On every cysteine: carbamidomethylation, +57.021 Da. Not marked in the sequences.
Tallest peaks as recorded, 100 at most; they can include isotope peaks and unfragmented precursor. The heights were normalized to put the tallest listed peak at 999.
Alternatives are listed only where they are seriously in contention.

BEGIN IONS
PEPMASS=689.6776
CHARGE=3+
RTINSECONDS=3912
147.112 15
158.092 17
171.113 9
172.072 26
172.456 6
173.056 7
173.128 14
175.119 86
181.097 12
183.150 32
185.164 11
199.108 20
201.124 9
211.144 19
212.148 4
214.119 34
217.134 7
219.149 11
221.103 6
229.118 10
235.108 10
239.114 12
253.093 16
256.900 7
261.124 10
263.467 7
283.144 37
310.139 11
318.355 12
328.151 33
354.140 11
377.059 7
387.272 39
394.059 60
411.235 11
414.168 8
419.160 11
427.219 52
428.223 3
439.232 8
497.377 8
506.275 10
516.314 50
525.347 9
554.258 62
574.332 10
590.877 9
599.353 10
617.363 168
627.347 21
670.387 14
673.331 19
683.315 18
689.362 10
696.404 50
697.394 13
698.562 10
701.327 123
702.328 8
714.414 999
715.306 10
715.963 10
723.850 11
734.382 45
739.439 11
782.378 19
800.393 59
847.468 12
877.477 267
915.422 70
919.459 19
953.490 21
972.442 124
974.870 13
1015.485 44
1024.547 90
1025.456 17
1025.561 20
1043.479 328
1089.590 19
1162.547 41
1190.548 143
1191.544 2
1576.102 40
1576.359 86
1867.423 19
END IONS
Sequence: SLTHDFVDGAFYPTEVLR
Probability: 0.99
Monoisotopic mass: 2066.0109 Da; Bonds covered: 14 of 17; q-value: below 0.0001; From protein: 3'(2'),5'-bisphosphate nucleotidase 1 (G4V7H0); Protein positions: 213-230; Taxon: Schistosoma mansoni; Neutral mass: 2066.011 Da
Annotation:
m/z 175.119: y1
m/z 387.272: y3
m/z 516.314: y4
m/z 617.363: y5
m/z 714.414: y6
m/z 877.477: y7
m/z 1024.547: y8
m/z 201.124: b2
m/z 439.232: b4
m/z 554.258: b5
m/z 701.327: b6
m/z 800.393: b7
m/z 915.422: b8
m/z 972.442: b9
m/z 1043.479: b10
m/z 1190.548: b11
m/z 158.092: y1-NH3
m/z 599.353: y5-H2O
m/z 696.404: y6-H2O
m/z 697.394: y6-NH3
m/z 683.315: b6-H2O
m/z 782.378: b7-H2O
m/z 173.128: a2
m/z 411.235: a4
m/z 673.331: a6
m/z 1015.485: a10
m/z 1162.547: a11
m/z 171.113: int. PT-CO
m/z 173.056: int. DG
m/z 181.097: int. PT-H2O
m/z 199.108: int. PT
m/z 221.103: int. TH-H2O
m/z 229.118: int. EV
m/z 239.114: int. TH
m/z 253.093: int. HD
m/z 261.124: int. YP
m/z 310.139: int. PTE-H2O
m/z 328.151: int. PTE
m/z 354.140: int. THD
m/z 427.219: int. PTEV
m/z 428.223: int. PTEV M+1
m/z 702.328: b6 M+1
m/z 1191.544: b11 M+1

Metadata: Organism of origin: Schistosoma mansoni. The sample: material: esophageal fragment; time: adult, 45 days after mouse infection. The peptides come from proteins digested with trypsin.